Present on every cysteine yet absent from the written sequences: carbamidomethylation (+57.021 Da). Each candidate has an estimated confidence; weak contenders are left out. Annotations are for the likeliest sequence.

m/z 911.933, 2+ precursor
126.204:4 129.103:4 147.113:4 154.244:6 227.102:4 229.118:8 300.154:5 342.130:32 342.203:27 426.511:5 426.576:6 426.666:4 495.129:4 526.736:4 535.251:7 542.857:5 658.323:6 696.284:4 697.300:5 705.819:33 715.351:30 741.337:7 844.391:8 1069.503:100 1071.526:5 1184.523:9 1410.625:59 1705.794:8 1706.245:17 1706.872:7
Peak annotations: {"y7": 658.323, "y8": 715.351, "y9": 844.391, "y11": 1069.503, "y11 2+": 535.251, "y12": 1184.523, "y14": 1410.625, "y14 2+": 705.819, "y15 2+": 741.337, "b2": 229.118, "b3": 342.203, "y11-NH3 2+": 526.736, "y14-NH3 2+": 697.300, "int. PE": 227.102, "int. DIA": 300.154, "int. PED": 342.130, "int. PEDPQE": 696.284}
Top candidate: IDIAPEDPQEGGPASNGR
Confidence: strong
Not ruled out: n/a
Modified residues: none; Cleavages seen: 8 of 17; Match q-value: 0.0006; Protein match: Solute carrier organic anion transporter family member 74D (Oatp74D, Q9VVH9); Organism: Drosophila melanogaster; Neutral mass: 1821.851 Da

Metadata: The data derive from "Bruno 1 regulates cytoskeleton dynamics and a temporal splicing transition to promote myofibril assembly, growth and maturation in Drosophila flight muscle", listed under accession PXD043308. The origin of the sample is Drosophila melanogaster. The enzyme used for digestion was trypsin. Note that the data were acquired on Q Exactive HF with HCD fragmentation.